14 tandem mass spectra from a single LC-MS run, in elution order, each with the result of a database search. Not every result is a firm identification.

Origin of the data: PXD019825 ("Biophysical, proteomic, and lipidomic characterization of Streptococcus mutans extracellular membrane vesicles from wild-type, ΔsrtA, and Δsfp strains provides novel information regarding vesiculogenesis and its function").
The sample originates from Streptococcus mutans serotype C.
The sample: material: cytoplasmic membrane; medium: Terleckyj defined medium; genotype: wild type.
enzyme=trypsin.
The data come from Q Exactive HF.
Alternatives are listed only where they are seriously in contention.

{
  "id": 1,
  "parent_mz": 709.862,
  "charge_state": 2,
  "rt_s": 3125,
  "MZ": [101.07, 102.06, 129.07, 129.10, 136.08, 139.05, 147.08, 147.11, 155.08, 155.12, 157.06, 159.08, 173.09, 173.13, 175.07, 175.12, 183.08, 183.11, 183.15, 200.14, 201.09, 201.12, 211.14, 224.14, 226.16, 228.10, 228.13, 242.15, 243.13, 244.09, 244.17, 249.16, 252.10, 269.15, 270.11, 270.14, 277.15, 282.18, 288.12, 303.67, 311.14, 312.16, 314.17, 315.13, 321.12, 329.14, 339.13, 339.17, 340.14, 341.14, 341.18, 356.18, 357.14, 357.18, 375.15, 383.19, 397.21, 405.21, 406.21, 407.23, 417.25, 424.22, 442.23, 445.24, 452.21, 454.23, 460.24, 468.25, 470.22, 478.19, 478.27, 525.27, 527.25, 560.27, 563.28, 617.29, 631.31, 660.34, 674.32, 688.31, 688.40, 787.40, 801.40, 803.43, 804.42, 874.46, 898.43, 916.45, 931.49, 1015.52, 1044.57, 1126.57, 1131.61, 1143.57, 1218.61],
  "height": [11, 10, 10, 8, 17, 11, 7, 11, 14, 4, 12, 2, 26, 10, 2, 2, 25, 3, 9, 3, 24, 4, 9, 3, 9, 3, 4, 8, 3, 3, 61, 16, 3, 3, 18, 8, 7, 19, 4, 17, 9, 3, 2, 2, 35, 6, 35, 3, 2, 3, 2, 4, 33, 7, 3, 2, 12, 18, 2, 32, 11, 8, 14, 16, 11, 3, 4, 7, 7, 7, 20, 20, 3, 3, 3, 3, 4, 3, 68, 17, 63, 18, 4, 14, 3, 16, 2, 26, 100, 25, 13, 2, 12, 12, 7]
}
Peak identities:
| m/z | ion |
|---|---|
| 931.49 | y9 |
| 688.40 | y6 |
| 244.17 | y2 |
| 357.14 | b4-H2O |
| 407.23 | y3 |
| 173.09 | a2 |
| 183.08 | b2-H2O |
| 201.09 | b2 |
| 478.27 | y4 |
| 282.18 | int(PIA) |
| 270.11 | b3-H2O |
| 136.08 | Imm-Y |
| 445.24 | int(PIAY) |
| 874.46 | y8 |
| 803.43 | y7 |
| 1044.57 | y10 |
| 1131.61 | y11 |
| 397.21 | int(ADPI) |
| 157.06 | int(SS-H2O) |
| 101.07 | int(GA-CO) |
| 147.11 | y1 |
| 102.06 | a1 |
| 173.13 | int(SI-CO) |
| 129.07 | int(GA) |
| 211.14 | int(PI) |
| 226.16 | y2-H2O |
| 183.15 | int(PI-CO) |
| 129.10 | y1-H2O |
| 242.15 | int(IGA) |
| 470.22 | b5-H2O |
| 357.18 | int(IGAD) |
| 147.08 | int(SS-CO) |
| 1218.61 | y12 |
| 201.12 | int(SI) |
| 288.12 | b3 |
| 527.25 | b6-H2O |
| 375.15 | b4 |
| 183.11 | int(SI-H2O) |
| 244.09 | int(GAD) |
| 175.07 | int(SS) |
| 159.08 | int(AS) |
Best hit: EASSIGADPIAYPK, probability 0.99
Mods: none | Bonds covered: 11 of 13 | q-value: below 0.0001 | Residues whose order the peaks leave open: E1-A2, P9-I10
Apparently also in the isolation window: YIQVEIPSGSGNR, charge 2, m/z 710.37; its peaks: y1 175.12, b2 277.15, b3 405.21, y7 674.32, y8 787.40, y9 916.45, y10 1015.52, y11 1143.57

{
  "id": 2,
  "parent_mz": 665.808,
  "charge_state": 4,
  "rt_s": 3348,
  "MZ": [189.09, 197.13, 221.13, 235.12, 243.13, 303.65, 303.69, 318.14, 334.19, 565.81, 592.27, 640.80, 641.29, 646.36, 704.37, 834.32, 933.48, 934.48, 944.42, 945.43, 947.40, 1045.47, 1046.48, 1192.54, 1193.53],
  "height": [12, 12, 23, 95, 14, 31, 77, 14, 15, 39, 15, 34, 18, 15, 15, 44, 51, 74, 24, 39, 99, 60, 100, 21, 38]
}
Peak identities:
| m/z | ion |
|---|---|
| 1046.48 | y9 |
| 947.40 | y8 |
| 834.32 | y7 |
| 640.80 | y11^2 |
| 334.19 | int(PHV) |
| 592.27 | y10^2 |
| 318.14 | b3-H2O |
| 189.09 | b2 |
Best hit: STFTGADNIAMRDPHVIEDENGDR, probability 0.90
Mods: none | Bonds covered: 6 of 23 | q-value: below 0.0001 | Residues whose order the peaks leave open: S1-T2, F3-D13, E18-R24

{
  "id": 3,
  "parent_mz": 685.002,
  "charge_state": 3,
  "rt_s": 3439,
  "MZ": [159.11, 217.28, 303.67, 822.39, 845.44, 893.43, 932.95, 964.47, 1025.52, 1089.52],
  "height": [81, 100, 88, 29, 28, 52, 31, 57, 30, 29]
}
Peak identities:
| m/z | ion |
|---|---|
| 964.47 | b11 |
| 893.43 | b10 |
| 822.39 | b9 |
| 845.44 | y7 |
Best hit: SGHPGVVMGAAPM[Oxidation]AYSLYTK, probability 0.60; else something unlisted, probability 0.40

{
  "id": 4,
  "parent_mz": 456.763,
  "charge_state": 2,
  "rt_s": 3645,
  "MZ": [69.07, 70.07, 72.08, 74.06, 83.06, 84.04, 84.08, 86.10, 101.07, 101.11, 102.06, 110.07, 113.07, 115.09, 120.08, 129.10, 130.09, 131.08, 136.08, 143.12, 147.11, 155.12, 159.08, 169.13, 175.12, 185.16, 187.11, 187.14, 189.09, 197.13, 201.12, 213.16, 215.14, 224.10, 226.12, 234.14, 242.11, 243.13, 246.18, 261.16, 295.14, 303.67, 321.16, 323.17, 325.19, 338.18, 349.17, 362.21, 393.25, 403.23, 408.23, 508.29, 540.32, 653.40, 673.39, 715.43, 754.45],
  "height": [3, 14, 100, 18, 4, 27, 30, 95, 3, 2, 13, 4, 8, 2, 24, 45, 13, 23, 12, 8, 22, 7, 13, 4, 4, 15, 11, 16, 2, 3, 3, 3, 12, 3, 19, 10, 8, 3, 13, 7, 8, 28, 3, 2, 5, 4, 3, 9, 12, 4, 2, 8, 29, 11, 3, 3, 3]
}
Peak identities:
| m/z | ion |
|---|---|
| 72.08 | Imm-V |
| 86.10 | Imm-L/I |
| 129.10 | y1-H2O |
| 84.08 | Imm-K-NH3 |
| 540.32 | y4 |
| 120.08 | Imm-F |
| 131.08 | a2 |
| 147.11 | y1 |
| 74.06 | Imm-T |
| 187.14 | int(TL-CO) |
| 130.09 | y1-NH3 |
| 246.18 | y2 |
| 159.08 | b2 |
| 215.14 | int(TL) |
| 393.25 | y3 |
| 653.40 | y5 |
| 362.21 | int(TLF) |
| 295.14 | int(FF) |
| 242.11 | b3-H2O |
| 261.16 | int(LF) |
| 754.45 | y6 |
| 197.13 | int(TL-H2O) |
| 408.23 | int(LFF) |
| 189.09 | int(ST) |
| 101.11 | Imm-K |
Best hit: ASTLFFVK, probability 0.99
Mods: none | Bonds covered: 6 of 7 | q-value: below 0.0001 | Residues whose order the peaks leave open: A1-S2

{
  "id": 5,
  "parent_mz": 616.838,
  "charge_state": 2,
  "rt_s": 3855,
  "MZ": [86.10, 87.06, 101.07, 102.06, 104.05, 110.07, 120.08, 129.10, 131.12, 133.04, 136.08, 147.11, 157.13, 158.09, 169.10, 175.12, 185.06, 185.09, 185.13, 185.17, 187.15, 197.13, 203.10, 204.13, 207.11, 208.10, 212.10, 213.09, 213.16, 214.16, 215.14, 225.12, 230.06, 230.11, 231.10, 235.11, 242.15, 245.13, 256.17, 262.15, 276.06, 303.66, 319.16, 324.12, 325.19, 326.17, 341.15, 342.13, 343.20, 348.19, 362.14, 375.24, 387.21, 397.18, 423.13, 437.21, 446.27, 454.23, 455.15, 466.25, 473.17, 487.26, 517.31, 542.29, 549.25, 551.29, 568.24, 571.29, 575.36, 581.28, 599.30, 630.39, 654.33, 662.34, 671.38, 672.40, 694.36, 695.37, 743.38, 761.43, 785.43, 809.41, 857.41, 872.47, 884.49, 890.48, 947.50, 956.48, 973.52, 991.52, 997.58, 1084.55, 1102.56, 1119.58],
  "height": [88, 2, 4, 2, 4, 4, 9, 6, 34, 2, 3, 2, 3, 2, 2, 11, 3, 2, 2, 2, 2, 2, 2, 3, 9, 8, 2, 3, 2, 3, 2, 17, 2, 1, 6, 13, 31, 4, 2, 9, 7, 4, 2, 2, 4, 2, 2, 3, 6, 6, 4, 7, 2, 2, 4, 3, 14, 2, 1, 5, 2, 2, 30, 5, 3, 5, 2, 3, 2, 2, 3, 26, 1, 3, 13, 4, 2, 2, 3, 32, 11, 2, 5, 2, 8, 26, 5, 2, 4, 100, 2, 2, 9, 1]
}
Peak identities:
| m/z | ion |
|---|---|
| 991.52 | y9 |
| 86.10 | Imm-L/I |
| 761.43 | y7 |
| 242.15 | b2 |
| 517.31 | y5 |
| 890.48 | y8 |
| 630.39 | y6 |
| 225.12 | b2-NH3 |
| 446.27 | y4 |
| 175.12 | y1 |
| 1102.56 | y10-NH3 |
| 262.15 | y2 |
| 375.24 | y3 |
| 231.10 | int(TE) |
| 343.20 | b3 |
| 551.29 | y10-H2O^2 |
| 245.13 | y2-NH3 |
| 973.52 | y9-H2O |
| 104.05 | Imm-M |
| 101.07 | Imm-Q |
| 325.19 | b3-H2O |
| 362.14 | int(TEM) |
| 157.13 | int(LA-CO) |
| 213.09 | int(TE-H2O) |
| 214.16 | a2 |
| 102.06 | Imm-E |
| 872.47 | y8-H2O |
| 212.10 | int(QT-H2O) |
| 326.17 | b3-NH3 |
| 454.23 | b4-H2O |
| 185.13 | int(LA) |
| 203.10 | int(TE-CO) |
| 256.17 | int(LAA) |
| 487.26 | y9-H2O^2 |
| 158.09 | y1-NH3 |
| 387.21 | int(MLAA) |
| 1119.58 | y10 |
| 230.11 | int(QT) |
Best hit: LQTEMLAAISR, probability 0.99
Mods: none | Bonds covered: 10 of 10 | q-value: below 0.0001 | Residues whose order the peaks leave open: none

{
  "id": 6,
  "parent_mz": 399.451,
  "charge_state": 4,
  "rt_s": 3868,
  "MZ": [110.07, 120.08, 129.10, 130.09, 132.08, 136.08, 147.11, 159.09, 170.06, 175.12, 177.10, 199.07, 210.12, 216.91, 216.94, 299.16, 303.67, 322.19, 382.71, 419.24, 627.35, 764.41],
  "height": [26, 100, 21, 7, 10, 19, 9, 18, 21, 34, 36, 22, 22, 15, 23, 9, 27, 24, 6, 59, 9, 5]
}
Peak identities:
| m/z | ion |
|---|---|
| 120.08 | Imm-F |
| 419.24 | y3 |
| 175.12 | y1 |
| 110.07 | Imm-H |
| 322.19 | y2 |
| 210.12 | y3^2 |
| 136.08 | Imm-Y |
| 159.09 | Imm-W |
Best hit: WYHDKEFGLPFR, probability 0.90
Mods: none | Bonds covered: 3 of 11 | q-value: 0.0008 | Residues whose order the peaks leave open: W1-L9

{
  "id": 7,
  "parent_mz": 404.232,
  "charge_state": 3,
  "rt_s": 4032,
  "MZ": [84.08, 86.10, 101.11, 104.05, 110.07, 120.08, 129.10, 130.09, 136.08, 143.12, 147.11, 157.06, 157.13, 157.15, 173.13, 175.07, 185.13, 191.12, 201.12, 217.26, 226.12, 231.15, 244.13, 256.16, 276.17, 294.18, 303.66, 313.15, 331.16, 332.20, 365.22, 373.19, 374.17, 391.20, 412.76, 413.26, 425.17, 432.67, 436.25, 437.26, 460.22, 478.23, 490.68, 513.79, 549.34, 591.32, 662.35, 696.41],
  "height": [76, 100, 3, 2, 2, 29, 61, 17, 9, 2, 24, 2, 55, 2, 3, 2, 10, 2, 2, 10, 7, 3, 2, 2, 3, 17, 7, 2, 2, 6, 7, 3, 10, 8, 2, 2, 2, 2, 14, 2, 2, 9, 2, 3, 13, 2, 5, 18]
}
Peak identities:
| m/z | ion |
|---|---|
| 86.10 | Imm-L/I |
| 84.08 | Imm-K-NH3 |
| 129.10 | y1-H2O |
| 157.13 | a2 |
| 120.08 | Imm-F |
| 147.11 | y1 |
| 696.41 | y6 |
| 294.18 | y2 |
| 130.09 | y1-NH3 |
| 436.25 | y4 |
| 549.34 | y5 |
| 185.13 | b2 |
| 478.23 | int(SDKF) |
| 391.20 | int(DKF) |
| 365.22 | y3 |
| 332.20 | int(FIA) |
| 662.35 | b6 |
| 101.11 | Imm-K |
| 513.79 | y9^2 |
| 173.13 | int(LS-CO) |
| 276.17 | y2-H2O |
| 313.15 | int(SDK-H2O) |
| 331.16 | int(SDK) |
| 244.13 | int(DK) |
| 412.76 | y7^2 |
| 256.16 | int(IAA) |
| 201.12 | int(LS) |
Best hit: ALSDKFIAAFK, probability 0.99
Mods: none | Bonds covered: 8 of 10 | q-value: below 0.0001 | Residues whose order the peaks leave open: A1-L2, S3-D4

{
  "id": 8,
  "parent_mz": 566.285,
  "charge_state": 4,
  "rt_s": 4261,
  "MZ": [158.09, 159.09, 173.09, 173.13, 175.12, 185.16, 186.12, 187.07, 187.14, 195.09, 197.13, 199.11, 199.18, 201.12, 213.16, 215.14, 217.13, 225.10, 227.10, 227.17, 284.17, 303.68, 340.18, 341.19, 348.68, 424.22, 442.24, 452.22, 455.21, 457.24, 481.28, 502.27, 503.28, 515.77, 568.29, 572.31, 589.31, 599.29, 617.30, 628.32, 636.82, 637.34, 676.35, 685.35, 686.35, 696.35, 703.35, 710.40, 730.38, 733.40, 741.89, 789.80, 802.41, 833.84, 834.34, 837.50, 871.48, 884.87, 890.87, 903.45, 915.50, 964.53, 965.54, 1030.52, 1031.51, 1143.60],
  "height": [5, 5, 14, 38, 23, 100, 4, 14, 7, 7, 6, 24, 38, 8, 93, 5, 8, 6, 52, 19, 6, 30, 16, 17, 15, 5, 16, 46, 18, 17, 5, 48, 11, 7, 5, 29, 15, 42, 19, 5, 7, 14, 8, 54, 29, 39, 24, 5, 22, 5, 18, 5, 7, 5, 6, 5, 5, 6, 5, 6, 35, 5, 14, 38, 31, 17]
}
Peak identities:
| m/z | ion |
|---|---|
| 452.22 | y4 |
| 599.29 | y5 |
| 696.35 | y6 |
| 175.12 | y1 |
| 348.68 | y6^2 |
| 637.34 | b6 |
| 225.10 | b2 |
| 158.09 | y1-NH3 |
Best hit: SHKNVATILTAEADDPFGYGR, probability 0.90
Mods: none | Bonds covered: 6 of 20 | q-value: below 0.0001 | Residues whose order the peaks leave open: S1-H2, K3-A6, T7-D15, G18-G20

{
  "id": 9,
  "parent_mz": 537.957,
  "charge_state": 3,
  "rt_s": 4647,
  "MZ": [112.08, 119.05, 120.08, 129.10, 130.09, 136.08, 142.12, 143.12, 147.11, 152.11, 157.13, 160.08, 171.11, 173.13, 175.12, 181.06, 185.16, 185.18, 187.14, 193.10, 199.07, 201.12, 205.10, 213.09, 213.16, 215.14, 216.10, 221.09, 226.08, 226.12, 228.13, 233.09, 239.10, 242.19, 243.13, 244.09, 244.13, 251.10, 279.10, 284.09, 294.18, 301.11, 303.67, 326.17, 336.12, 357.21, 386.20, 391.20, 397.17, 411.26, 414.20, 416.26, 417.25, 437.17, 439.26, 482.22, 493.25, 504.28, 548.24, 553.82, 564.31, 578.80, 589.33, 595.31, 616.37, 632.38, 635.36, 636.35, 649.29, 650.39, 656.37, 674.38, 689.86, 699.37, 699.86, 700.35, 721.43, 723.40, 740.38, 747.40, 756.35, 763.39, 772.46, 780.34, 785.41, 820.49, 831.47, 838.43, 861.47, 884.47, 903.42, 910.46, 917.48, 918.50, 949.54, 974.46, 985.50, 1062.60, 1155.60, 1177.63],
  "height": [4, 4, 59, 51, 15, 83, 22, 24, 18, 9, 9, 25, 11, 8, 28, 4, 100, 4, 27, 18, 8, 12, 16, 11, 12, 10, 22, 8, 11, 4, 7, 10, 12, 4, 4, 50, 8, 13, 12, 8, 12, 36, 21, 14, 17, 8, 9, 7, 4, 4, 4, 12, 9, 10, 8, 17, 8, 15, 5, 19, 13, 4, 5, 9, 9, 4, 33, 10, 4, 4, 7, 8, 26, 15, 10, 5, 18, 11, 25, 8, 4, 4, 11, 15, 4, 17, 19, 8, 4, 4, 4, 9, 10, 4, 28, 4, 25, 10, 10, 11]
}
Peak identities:
| m/z | ion |
|---|---|
| 136.08 | Imm-Y |
| 120.08 | Imm-F |
| 129.10 | y1-H2O |
| 949.54 | y8 |
| 187.14 | a2 |
| 147.11 | y1 |
| 721.43 | y6 |
| 820.49 | y7 |
| 336.12 | int(GYD) |
| 699.37 | y12^2 |
| 504.28 | y4-H2O |
| 130.09 | y1-NH3 |
| 294.18 | y2 |
| 1177.63 | y10 |
| 215.14 | b2 |
| 1062.60 | y9 |
| 437.17 | int(TGYD) |
| 357.21 | int(KEV) |
| 589.33 | y10^2 |
| 632.38 | y5-H2O |
| 650.39 | y5 |
Best hit: LTGYDIEVAKEVFK, probability 0.99
Mods: none | Bonds covered: 9 of 13 | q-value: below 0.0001 | Residues whose order the peaks leave open: L1-T2, G3-Y4, K10-V12

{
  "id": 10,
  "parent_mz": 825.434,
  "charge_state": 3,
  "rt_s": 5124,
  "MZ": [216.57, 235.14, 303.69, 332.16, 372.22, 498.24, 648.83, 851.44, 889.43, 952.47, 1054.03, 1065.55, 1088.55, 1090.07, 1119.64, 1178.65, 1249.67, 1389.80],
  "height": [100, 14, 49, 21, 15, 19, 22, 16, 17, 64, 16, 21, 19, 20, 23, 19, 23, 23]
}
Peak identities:
| m/z | ion |
|---|---|
| 952.47 | y8 |
| 1249.67 | y11 |
| 648.83 | b12^2 |
| 1065.55 | y9 |
| 332.16 | int(PAY) |
| 1088.55 | b10 |
| 1178.65 | y10 |
| 1054.03 | y18^2 |
| 851.44 | y7 |
Best hit: KAPAYLTDLDHALITNDYQLAK, probability 0.90
Mods: none | Bonds covered: 7 of 21 | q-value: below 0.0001 | Residues whose order the peaks leave open: K1-A4, Y5-D10, N16-K22

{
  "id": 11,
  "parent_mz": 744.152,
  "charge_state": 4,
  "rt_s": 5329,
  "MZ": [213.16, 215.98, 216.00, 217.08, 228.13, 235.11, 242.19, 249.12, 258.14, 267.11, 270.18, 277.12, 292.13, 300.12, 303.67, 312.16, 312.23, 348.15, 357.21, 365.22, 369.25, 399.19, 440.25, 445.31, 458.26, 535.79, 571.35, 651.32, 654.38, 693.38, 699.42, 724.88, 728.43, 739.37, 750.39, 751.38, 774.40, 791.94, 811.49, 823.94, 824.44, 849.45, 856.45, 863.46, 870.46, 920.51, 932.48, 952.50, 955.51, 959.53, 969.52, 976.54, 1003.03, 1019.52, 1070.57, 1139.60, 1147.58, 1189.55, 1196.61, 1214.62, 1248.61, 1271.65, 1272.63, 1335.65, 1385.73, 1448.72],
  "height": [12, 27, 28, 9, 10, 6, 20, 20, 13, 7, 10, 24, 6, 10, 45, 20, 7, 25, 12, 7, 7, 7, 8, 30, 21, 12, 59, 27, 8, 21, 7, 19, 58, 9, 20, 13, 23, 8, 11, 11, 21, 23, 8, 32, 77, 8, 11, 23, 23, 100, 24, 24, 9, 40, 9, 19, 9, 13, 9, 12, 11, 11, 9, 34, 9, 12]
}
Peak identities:
| m/z | ion |
|---|---|
| 870.46 | b8 |
| 571.35 | b5 |
| 728.43 | y7 |
| 1019.52 | y10 |
| 1335.65 | y13 |
| 445.31 | y4 |
| 969.52 | b9 |
| 955.51 | y10-CH4SO |
| 774.40 | y15^2 |
| 952.50 | y19^2 |
| 458.26 | b4 |
| 824.44 | y16^2 iso1 |
| 312.16 | b3-H2O |
| 242.19 | y2-H2O |
| 724.88 | y14^2 |
| 1139.60 | b11-H2O |
| 258.14 | int(SGI) |
| 535.79 | b10^2 |
| 1448.72 | y14 |
| 357.21 | int(SGIV) |
| 1214.62 | b12 |
| 213.16 | int(IV) |
| 1248.61 | y12 |
| 932.48 | y9 |
| 823.94 | y16^2 |
| 1271.65 | y13-CH4SO |
| 300.12 | int(PSD) |
| 270.18 | int(GIV) |
| 1003.03 | y20^2 |
| 1070.57 | b10 |
| 217.08 | b2 |
| 1147.58 | y11 |
| 1196.61 | b12-H2O |
| 920.51 | y19-CH4SO^2 |
| 440.25 | b4-H2O |
| 791.94 | y16-CH4SO^2 |
| 399.19 | int(PSDV) |
| 369.25 | int(GIVV) |
Best hit: DTLKIPSDVTSGIVVLSTQSGM[Oxidation]PADGKLK, probability 0.99
Mods: oxidation on M22 | Bonds covered: 17 of 28 | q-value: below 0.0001 | Residues whose order the peaks leave open: D1-T2, L3-K4, P6-D8, S11-G12, G21-M22, P23-D25, G26-K29

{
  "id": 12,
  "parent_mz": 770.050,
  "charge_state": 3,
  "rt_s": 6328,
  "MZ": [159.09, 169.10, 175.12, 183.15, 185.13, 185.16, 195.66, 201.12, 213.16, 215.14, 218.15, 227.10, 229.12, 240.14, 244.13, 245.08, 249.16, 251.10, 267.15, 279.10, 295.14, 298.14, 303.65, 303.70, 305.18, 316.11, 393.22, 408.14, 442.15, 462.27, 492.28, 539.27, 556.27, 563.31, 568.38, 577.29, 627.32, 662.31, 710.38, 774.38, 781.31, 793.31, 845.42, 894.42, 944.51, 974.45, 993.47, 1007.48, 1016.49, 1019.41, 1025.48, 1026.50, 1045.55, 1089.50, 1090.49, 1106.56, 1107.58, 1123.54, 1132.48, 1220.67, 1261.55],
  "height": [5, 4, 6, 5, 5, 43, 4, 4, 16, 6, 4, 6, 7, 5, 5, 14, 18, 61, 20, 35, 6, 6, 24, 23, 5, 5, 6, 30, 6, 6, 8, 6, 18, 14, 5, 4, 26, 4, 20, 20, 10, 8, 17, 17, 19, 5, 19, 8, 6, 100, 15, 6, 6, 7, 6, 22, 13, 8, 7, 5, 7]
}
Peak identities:
| m/z | ion |
|---|---|
| 185.16 | a2 |
| 627.32 | y5 |
| 1106.56 | b10 |
| 710.38 | y6-CH4SO |
| 774.38 | y6 |
| 993.47 | b9 |
| 556.27 | y4 |
| 845.42 | y7 |
| 213.16 | b2 |
| 563.31 | y5-CH4SO |
| 492.28 | y4-CH4SO |
| 1089.50 | y9 |
| 393.22 | y3 |
| 442.15 | int(C[Carbamidomethyl]GSH) |
| 316.11 | int(DEA) |
| 974.45 | y8 |
Best hit: VIC[Carbamidomethyl]GSHPLELLDEAFAYM[Oxidation]VK, probability 0.99
Mods: carbamidomethylation on C3 and oxidation on M18 | Bonds covered: 10 of 19 | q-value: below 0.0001 | Residues whose order the peaks leave open: V1-I2, C3-E9, M18-K20

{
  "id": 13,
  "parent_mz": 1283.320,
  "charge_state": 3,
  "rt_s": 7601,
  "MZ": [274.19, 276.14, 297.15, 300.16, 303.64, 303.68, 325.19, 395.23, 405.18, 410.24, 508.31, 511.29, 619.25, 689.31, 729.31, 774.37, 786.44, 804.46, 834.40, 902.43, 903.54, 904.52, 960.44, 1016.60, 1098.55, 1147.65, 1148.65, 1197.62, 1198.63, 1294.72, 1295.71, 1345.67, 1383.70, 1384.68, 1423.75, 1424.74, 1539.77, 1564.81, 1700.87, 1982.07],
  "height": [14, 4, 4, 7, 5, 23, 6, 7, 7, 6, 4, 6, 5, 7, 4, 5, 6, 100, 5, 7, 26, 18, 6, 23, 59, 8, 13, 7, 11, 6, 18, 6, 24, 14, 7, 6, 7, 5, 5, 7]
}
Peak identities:
| m/z | ion |
|---|---|
| 1098.55 | y11 |
| 1383.70 | y13 |
| 274.19 | y2 |
| 1198.63 | b12-H2O |
| 300.16 | b3 |
| 1539.77 | y15 |
| 902.43 | y9 |
| 1197.62 | y12 |
| 395.23 | b4-H2O |
| 325.19 | int(PQV) |
| 1564.81 | b15 |
| 774.37 | y7 |
Best hit: GELIFTAADIKGYANPQVSGYLGVWVPVGAAADQDVR, probability 0.90
Mods: none | Bonds covered: 9 of 36 | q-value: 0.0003 | Residues whose order the peaks leave open: G1-L3, I4-N15, P16-L22, G23-V24, P27-V28, G29-A30, A31-D35, V36-R37

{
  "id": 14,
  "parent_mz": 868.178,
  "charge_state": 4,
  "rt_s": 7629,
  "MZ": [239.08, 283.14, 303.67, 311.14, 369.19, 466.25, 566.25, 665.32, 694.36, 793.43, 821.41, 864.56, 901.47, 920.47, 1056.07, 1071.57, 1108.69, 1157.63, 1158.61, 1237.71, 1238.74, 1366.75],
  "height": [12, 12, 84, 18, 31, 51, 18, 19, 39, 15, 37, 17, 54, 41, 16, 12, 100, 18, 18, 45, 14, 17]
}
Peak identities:
| m/z | ion |
|---|---|
| 901.47 | y8 |
| 920.47 | b9 |
| 821.41 | b8 |
| 665.32 | b6 |
| 1158.61 | y11 |
| 566.25 | b5 |
| 1071.57 | y10 |
Best hit: HEADIVVGVPNSSLSAAMGFAEESGLPNEMGLIK, probability 0.60; else something unlisted, probability 0.40